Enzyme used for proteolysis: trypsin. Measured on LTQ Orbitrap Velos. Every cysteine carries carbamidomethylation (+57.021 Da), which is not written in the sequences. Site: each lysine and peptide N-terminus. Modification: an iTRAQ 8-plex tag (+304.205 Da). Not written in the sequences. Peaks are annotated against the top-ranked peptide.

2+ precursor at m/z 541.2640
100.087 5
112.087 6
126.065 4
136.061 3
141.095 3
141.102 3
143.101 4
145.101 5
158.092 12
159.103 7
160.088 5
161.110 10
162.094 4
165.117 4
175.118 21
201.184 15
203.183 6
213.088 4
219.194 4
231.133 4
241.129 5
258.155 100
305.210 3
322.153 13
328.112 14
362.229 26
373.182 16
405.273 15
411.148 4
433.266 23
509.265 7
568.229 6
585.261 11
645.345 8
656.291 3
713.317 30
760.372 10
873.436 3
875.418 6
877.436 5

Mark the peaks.
y2-CH4SO 258.16
b1 362.23
b2 433.27
y1 175.12
y3-CH4SO 373.18
a2 405.27
int. PDD 328.11
y2 322.15
y1-NH3 158.09
y5-CH4SO 585.26
b5 760.37
b4 645.35
p-CH4SO++ 509.27
R-NH3 immonium 112.09
y6-CH4SO 656.29
whole tag 305.21

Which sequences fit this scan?
GAPDDM(ox)R, confident

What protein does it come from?
Uncharacterized protein (PTTT1_LOCUS53804, A0A8J9U042), residues 110 to 116.

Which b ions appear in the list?
b1, b2, b4 and b5.

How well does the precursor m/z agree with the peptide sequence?
Calculated m/z 541.2661 implies an error of -3.9 ppm.

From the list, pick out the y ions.
y1 and y2.